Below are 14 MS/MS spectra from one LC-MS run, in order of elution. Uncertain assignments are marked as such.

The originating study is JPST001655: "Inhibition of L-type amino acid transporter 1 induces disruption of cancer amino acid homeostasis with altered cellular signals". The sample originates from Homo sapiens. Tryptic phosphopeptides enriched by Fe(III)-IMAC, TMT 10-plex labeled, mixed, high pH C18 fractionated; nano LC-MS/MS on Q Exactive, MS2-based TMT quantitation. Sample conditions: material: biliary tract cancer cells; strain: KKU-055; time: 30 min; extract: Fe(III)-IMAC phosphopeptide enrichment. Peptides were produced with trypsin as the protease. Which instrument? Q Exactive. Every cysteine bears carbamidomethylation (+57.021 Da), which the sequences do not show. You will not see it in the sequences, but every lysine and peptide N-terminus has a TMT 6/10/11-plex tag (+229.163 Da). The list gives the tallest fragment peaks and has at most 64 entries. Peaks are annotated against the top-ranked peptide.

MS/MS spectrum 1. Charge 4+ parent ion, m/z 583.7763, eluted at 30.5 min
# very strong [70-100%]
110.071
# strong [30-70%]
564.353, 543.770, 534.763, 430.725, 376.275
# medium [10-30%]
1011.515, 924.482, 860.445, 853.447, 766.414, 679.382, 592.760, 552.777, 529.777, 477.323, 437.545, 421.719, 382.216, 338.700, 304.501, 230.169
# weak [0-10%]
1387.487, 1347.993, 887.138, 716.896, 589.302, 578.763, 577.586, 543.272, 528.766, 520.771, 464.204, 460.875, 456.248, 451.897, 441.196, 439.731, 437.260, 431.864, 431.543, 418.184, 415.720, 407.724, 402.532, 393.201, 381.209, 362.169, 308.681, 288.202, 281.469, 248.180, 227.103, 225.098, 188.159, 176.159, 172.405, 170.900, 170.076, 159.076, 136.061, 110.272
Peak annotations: {"imm H": 110.071, "int. SA": 159.076, "int. HS": 225.098, "int. PE": 227.103, "whole tag": 230.169, "y1+": 376.275, "b7-H3PO4++": 430.725, "b10+++": 441.196, "y2+": 477.323, "b9-H3PO4++": 543.770, "y3+": 564.353, "b9++": 592.760, "y4+": 679.382, "y5+": 766.414, "y6+": 853.447, "b7-H3PO4+": 860.445, "y7+": 924.482, "y8+": 1011.515}
Suggested sequence: RGSSSSS[Phospho]PEHSASSDSTK (75%); or RGSSSS[Phospho]SPEHSASSDSTK (10%); or RGSSS[Phospho]SSPEHSASSDSTK (5%); or RGSS[Phospho]SSSPEHSASSDSTK (5%)
Same sequence; the site is what is uncertain.

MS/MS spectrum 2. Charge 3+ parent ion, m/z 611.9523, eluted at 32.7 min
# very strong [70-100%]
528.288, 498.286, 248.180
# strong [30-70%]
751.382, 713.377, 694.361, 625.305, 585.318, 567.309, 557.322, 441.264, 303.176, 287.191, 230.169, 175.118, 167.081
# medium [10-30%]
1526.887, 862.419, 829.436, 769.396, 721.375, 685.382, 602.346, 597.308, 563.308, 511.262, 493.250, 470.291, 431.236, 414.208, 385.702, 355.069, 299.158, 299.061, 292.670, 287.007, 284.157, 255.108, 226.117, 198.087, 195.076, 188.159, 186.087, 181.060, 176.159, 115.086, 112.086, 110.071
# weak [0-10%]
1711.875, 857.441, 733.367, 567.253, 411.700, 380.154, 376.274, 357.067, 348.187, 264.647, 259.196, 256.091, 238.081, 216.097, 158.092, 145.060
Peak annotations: {"imm R-NH3": 112.086, "int. GS": 145.060, "y1-NH3+": 158.092, "y1+": 175.118, "int. QG": 186.087, "int. SQ-H2O": 198.087, "int. SQ": 216.097, "int. PQ": 226.117, "whole tag": 230.169, "a1+": 259.196, "y5++": 264.647, "b1+": 287.191, "y6-H3PO4++": 299.158, "y3+": 303.176, "y4-NH3+": 414.208, "y4+": 431.236, "b3+": 441.264, "a4+": 470.291, "b4+": 498.286, "y5-NH3+": 511.262, "y5+": 528.288, "a5+": 557.322, "b5-H2O+": 567.309, "b5+": 585.318, "y6-H3PO4+": 597.308, "a6+": 685.382, "y7-H3PO4+": 694.361, "b6+": 713.377, "y8-H3PO4+": 751.382}
Suggested sequence: GPGGSQGSQGPS[Phospho]PQGAR (99%)
Elemental formula: C68[13C]4H118N24[15N]O29P

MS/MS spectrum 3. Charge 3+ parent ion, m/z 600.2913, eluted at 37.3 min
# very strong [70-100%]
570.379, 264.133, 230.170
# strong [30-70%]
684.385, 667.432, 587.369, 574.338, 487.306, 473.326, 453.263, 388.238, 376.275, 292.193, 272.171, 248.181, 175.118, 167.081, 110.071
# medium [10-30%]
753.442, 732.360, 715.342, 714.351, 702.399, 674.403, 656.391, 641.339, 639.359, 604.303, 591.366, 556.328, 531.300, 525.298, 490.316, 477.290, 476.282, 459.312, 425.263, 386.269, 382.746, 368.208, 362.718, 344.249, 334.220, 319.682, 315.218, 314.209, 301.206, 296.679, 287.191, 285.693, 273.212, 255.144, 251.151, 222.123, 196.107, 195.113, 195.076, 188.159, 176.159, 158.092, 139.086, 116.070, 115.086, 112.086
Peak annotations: {"imm R-NH3": 112.086, "y1-NH3+": 158.092, "y1+": 175.118, "whole tag": 230.170, "y2-NH3+": 255.144, "y2+": 272.171, "a1+": 273.212, "b1+": 301.206, "b2+": 388.238, "a3+": 459.312, "b3+": 487.306, "b4-H2O+": 556.328, "b4+": 574.338, "y6+": 604.303, "a5+": 674.403, "b5-H2O+": 684.385, "b5+": 702.399, "y7-H2O+": 714.351, "y7-NH3+": 715.342, "y7+": 732.360}
Suggested sequence: ASVSQTS[Phospho]PQSASSPR (85%); or ASVSQT[Phospho]SPQSASSPR (10%)
Same sequence; the site is what is uncertain.
Elemental formula: C67[13C]4H121N21[15N]O30P

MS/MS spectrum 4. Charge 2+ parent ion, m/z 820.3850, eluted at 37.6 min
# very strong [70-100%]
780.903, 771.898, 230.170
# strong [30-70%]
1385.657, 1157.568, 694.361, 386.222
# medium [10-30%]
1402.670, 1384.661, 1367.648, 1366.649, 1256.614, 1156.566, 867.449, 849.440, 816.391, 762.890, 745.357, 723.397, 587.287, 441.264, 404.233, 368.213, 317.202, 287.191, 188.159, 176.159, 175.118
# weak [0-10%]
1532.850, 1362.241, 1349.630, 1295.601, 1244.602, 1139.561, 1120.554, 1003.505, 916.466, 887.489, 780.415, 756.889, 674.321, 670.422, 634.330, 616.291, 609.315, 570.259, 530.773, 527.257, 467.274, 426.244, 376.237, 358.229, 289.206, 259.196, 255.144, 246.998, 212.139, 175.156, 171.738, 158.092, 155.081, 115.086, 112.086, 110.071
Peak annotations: {"imm R-NH3": 112.086, "y1-NH3+": 158.092, "y1+": 175.118, "whole tag": 230.170, "a1+": 289.206, "b1+": 317.202, "b2-H3PO4+": 386.222, "y7-NH3+": 570.259, "y7+": 587.287, "y8+": 674.321, "y9+": 745.357, "y10+": 816.391, "y14+": 1156.566}
Suggested sequence: SS[Phospho]PGSVAASPSGGGGR (70%); or SSPGS[Phospho]VAASPSGGGGR (15%)
Same sequence; the site is what is uncertain.

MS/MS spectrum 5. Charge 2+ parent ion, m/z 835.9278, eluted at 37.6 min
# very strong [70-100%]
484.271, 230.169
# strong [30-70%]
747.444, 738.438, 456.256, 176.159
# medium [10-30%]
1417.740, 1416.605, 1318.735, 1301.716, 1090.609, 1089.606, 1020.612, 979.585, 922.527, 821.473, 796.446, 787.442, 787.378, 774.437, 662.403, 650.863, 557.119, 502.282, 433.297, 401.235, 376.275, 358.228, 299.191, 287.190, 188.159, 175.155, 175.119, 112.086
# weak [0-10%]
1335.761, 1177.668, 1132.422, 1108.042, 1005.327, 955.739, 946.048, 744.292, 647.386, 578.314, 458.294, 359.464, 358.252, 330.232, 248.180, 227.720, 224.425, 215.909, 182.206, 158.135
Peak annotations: {"whole tag": 230.169, "b1+": 287.190, "y1+": 376.275, "b2+": 401.235, "y2+": 433.297, "b3-H3PO4+": 484.271, "y4+": 662.403, "y9+": 1089.606}
Suggested sequence: GNT[Phospho]PATGTTQGK (85%); or GNTPAT[Phospho]GTTQGK (10%)
Same sequence; the site is what is uncertain.
Elemental formula: C61[13C]8H118N17[15N]2O26P

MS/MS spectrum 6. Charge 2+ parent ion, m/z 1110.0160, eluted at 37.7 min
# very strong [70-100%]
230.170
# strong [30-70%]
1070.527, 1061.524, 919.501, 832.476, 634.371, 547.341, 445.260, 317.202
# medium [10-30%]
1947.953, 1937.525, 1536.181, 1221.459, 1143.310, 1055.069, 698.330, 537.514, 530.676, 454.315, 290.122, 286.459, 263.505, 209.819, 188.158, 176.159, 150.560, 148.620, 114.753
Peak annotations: {"whole tag": 230.170, "b1+": 317.202, "b2+": 445.260, "y4+": 547.341, "y5+": 634.371, "y7+": 832.476, "y8+": 919.501}
Suggested sequence: SQSS[Phospho]DTEQQSPTSGGGK (40%); or SQS[Phospho]SDTEQQSPTSGGGK (30%); or SQSSDT[Phospho]EQQSPTSGGGK (15%)
Same sequence; the site is what is uncertain.

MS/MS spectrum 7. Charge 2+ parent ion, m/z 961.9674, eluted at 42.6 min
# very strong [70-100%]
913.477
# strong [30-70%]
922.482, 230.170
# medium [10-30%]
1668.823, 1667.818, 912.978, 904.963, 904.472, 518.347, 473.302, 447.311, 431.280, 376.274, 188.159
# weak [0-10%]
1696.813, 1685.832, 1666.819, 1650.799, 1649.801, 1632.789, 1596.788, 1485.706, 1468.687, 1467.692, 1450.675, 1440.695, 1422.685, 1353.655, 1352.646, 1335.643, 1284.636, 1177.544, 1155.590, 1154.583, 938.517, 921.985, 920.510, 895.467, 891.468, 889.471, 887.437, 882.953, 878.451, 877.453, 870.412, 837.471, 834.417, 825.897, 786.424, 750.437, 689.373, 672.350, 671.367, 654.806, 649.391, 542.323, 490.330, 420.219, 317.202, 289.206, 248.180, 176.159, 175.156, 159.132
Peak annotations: {"whole tag": 230.170, "a1+": 289.206, "b1+": 317.202, "y1+": 376.274, "y2+": 447.311, "b2+": 473.302, "y3+": 518.347, "b3-H2O+": 542.323, "y4+": 649.391, "b4-H2O+": 671.367, "b4-NH3+": 672.350, "b4+": 689.373, "y5+": 750.437, "y6+": 837.471, "b6-H3PO4+": 887.437, "precursor-H3PO4++": 912.978, "y7-H2O+": 920.510, "y7+": 938.517, "y11-H3PO4+": 1352.646, "y11-H3PO4+ 13C": 1353.655}
Suggested sequence: SRSES[Phospho]ETSTMAAK (65%); or SRS[Phospho]ESETSTMAAK (35%)
Same sequence; the site is what is uncertain.

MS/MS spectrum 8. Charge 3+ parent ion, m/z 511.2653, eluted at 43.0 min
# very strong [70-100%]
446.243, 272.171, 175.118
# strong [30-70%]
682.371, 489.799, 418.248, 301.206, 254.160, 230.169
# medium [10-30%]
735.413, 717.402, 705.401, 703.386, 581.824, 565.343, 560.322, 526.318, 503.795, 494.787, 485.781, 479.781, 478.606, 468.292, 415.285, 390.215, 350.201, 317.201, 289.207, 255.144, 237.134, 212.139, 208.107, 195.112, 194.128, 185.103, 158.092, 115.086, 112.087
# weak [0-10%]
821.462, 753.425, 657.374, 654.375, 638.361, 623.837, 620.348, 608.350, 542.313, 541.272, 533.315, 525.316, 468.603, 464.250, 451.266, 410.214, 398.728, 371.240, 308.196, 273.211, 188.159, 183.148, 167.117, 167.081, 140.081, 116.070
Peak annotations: {"imm R-NH3": 112.087, "y1-NH3+": 158.092, "int. PP-CO": 167.117, "y1+": 175.118, "int. PP": 195.112, "whole tag": 230.169, "y2-H2O+": 254.160, "y2-NH3+": 255.144, "y2+": 272.171, "a1+": 289.207, "int. PPI": 308.196, "b1+": 317.201, "b4++": 350.201, "b5-NH3++": 390.215, "b5++": 398.728, "a2+": 418.248, "b2+": 446.243, "precursor-H3PO4+++": 478.606, "b7-H2O++": 494.787, "b7++": 503.795, "b9-H3PO4++": 581.824, "y6-H3PO4+": 638.361, "b4-NH3+": 682.371, "y7-H3PO4+": 735.413}
Suggested sequence: SEPRPPISS[Phospho]PR (95%)
Elemental formula: C60[13C]4H108N18[15N]O22P

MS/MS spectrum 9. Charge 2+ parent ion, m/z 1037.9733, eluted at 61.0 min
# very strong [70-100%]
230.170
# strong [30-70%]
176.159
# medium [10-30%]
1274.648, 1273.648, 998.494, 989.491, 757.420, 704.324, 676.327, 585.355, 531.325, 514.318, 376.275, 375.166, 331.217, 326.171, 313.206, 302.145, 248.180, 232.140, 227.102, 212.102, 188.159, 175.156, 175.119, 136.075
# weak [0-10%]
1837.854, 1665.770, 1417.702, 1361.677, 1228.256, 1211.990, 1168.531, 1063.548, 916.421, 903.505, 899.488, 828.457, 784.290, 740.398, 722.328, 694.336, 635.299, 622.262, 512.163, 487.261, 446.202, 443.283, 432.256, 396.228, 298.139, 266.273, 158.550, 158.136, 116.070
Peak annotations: {"imm Y": 136.075, "y1+": 175.119, "whole tag": 230.170, "y2+": 232.140, "int. APE": 298.139, "y3-NH3+": 302.145, "int. PEV": 326.171, "b1+": 331.217, "int. PNY": 375.166, "y4+": 432.256, "int. PNYA": 446.202, "y5+": 531.325, "b4+": 635.299, "b5-H3PO4+": 704.324, "y7-NH3+": 740.398, "y7+": 757.420, "b5-H2O+": 784.290, "y8+": 828.457, "y9+": 899.488, "y12+": 1273.648, "y12+ 13C": 1274.648}
Suggested sequence: TSCGS[Phospho]PNYAAPEVISGR (70%); or TS[Phospho]CGSPNYAAPEVISGR (20%); or T[Phospho]SCGSPNYAAPEVISGR (5%)
Same sequence; the site is what is uncertain.

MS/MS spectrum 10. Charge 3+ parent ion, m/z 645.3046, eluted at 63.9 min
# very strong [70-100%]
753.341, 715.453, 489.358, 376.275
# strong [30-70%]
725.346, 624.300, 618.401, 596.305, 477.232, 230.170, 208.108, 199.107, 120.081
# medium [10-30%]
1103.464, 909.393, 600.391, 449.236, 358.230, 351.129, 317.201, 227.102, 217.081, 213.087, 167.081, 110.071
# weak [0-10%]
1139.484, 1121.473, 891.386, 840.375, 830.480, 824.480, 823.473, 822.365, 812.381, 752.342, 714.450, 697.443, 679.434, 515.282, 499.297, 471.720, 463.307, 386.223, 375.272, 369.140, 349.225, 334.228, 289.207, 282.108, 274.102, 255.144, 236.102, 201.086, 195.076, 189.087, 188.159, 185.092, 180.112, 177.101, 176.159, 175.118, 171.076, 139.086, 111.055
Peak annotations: {"imm F": 120.081, "int. PD-CO": 185.092, "int. ES-CO": 189.087, "int. PE-CO": 199.107, "int. PD": 213.087, "int. ES": 217.081, "int. PE": 227.102, "whole tag": 230.170, "a1+": 289.207, "b1+": 317.201, "y4-H2O++": 349.225, "y4++": 358.230, "y1+": 376.275, "a2+": 449.236, "b2+": 477.232, "y2+": 489.358, "a3+": 596.305, "y3-H2O+": 600.391, "y3+": 618.401, "b3+": 624.300, "y4-H2O+": 697.443, "y4+": 715.453, "a4+": 725.346, "b4+": 753.341, "a5+": 812.381, "b5-H2O+": 822.365, "y5+": 830.480, "b5+": 840.375, "b6-H3PO4+": 909.393, "b8-H3PO4+": 1121.473}
Suggested sequence: SCFESS[Phospho]PDPELK (95%)
Elemental formula: C75[13C]8H131N16[15N]2O30PS

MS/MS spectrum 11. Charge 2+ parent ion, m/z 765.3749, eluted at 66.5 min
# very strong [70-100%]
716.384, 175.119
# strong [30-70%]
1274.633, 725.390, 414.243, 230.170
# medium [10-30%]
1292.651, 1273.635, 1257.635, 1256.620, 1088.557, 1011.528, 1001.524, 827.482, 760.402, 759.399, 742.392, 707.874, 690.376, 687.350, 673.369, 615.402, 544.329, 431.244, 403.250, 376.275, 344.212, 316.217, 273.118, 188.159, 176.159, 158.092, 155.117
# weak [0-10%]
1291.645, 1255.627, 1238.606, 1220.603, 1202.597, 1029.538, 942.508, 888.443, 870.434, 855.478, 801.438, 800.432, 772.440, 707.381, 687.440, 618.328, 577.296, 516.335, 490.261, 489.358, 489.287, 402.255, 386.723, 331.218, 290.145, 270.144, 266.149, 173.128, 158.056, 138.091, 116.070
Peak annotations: {"y1-NH3+": 158.092, "y1+": 175.119, "whole tag": 230.170, "y2-NH3+": 273.118, "y2+": 290.145, "a1+": 316.217, "b1+": 344.212, "a2+": 403.250, "b2+": 431.244, "y4+": 490.261, "a3+": 516.335, "b3+": 544.329, "y5+": 577.296, "b4+": 673.369, "y6+": 690.376, "precursor-H3PO4++": 716.384, "b5-H3PO4+": 742.392, "y7-H3PO4+": 759.399, "b6-H3PO4+": 855.478, "y8-H3PO4+": 888.443, "b7-H3PO4+": 942.508, "y9-H3PO4+": 1001.524, "b8-H3PO4+": 1029.538, "y10-H3PO4+": 1088.557}
Suggested sequence: NSLES[Phospho]ISSIDR (95%); or NSLESIS[Phospho]SIDR (5%)
Same sequence; the site is what is uncertain.
Elemental formula: C57[13C]4H106N16[15N]O26P

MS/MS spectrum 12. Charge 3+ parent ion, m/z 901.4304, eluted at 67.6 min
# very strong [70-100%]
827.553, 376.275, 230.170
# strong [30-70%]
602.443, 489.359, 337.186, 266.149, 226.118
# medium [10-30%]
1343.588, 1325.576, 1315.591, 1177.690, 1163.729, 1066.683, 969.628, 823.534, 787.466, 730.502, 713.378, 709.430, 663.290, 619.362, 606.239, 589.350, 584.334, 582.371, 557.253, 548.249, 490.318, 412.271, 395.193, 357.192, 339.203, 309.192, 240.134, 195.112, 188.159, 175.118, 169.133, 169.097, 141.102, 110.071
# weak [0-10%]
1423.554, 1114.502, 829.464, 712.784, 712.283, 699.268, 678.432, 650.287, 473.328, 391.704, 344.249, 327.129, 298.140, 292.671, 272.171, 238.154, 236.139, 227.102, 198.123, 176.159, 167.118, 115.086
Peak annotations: {"whole tag": 230.170, "int. PAA": 240.134, "int. PPA": 266.149, "b3-H3PO4++": 292.671, "int. PPAA": 337.186, "int. PQL": 339.203, "b4-H3PO4++": 357.192, "y1+": 376.275, "y2+": 489.359, "y9++": 582.371, "b3-H3PO4+": 584.334, "y3+": 602.443, "b8-H3PO4++": 606.239, "b4-H3PO4+": 713.378, "y4+": 730.502, "y5+": 827.553, "y7+": 969.628, "y8+": 1066.683, "y9+": 1163.729}
Suggested sequence: RES[Phospho]ESES[Phospho]DETPPAAPQLIK (55%); or RES[Phospho]ES[Phospho]ESDETPPAAPQLIK (40%); or RES[Phospho]ESESDET[Phospho]PPAAPQLIK (5%)
Same sequence; the site is what is uncertain.

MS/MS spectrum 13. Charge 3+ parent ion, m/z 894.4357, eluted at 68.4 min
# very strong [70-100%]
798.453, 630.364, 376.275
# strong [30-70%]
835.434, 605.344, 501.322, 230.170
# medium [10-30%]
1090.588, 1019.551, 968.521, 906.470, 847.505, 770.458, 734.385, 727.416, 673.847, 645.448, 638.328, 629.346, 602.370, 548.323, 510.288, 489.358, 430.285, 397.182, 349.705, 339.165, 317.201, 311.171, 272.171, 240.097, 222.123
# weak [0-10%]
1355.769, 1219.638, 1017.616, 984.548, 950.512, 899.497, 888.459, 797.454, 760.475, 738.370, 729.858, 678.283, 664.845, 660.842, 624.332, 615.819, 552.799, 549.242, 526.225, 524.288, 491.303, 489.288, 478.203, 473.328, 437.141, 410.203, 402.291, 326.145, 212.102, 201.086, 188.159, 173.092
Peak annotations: {"int. AT": 173.092, "int. AE": 201.086, "int. PGG": 212.102, "whole tag": 230.170, "b1+": 317.201, "int. PGGN": 326.145, "y1+": 376.275, "int. PGGNA": 397.182, "a2+": 402.291, "b2+": 430.285, "int. PATS[Phospho]": 437.141, "a3+": 473.328, "y2+": 491.303, "b3+": 501.322, "int. PGGNAE": 526.225, "y3+": 548.323, "a4+": 602.370, "y4+": 605.344, "b4+": 630.364, "b5+": 727.416, "y5+": 734.385, "a6+": 770.458, "b6+": 798.453, "y6+": 835.434, "y7-H2O+": 888.459, "b7+": 899.497, "y7+": 906.470, "b8-H3PO4+": 968.521, "y8+": 1019.551, "y9+": 1090.588, "y10+": 1219.638}
Suggested sequence: SLAEPATS[Phospho]PGGNAEALATEGGDK (90%)
Elemental formula: C104[13C]8H184N27[15N]2O44P

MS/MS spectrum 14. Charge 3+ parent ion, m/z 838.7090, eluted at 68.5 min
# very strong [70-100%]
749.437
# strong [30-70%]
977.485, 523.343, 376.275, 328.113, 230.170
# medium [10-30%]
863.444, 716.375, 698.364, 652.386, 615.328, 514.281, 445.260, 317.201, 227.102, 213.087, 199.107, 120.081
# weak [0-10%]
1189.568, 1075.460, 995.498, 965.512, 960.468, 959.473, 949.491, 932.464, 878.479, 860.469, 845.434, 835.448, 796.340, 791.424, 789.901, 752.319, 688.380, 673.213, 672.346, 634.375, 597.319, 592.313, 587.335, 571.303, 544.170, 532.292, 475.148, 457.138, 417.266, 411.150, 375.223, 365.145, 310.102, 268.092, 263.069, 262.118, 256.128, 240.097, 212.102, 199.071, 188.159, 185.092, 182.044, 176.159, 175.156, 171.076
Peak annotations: {"imm F": 120.081, "int. PD-CO": 185.092, "int. EP-CO": 199.107, "int. NP": 212.102, "int. PD": 213.087, "int. EP": 227.102, "whole tag": 230.170, "int. FN": 262.118, "int. DM[Oxidation]": 263.069, "b1+": 317.201, "int. PDD": 328.113, "y4++": 375.223, "y1+": 376.275, "a2+": 417.266, "b2+": 445.260, "int. PDDM[Oxidation]": 475.148, "b3-H2O+": 514.281, "y2+": 523.343, "b3+": 532.292, "b4-H3PO4+": 615.328, "y3-H2O+": 634.375, "y3+": 652.386, "b5-H3PO4+": 716.375, "y4+": 749.437, "b5-H2O+": 796.340, "y5-H2O+": 860.469, "b6-H3PO4+": 863.444, "y5+": 878.479, "y6+": 965.512, "b7-H3PO4+": 977.485, "b7+": 1075.460, "b9-H3PO4+": 1189.568}
Suggested sequence: SQST[Phospho]TFNPDDM[Oxidation]SEPEFK (55%); or SQSTT[Phospho]FNPDDM[Oxidation]SEPEFK (30%); or SQS[Phospho]TTFNPDDM[Oxidation]SEPEFK (15%)
Same sequence; the site is what is uncertain.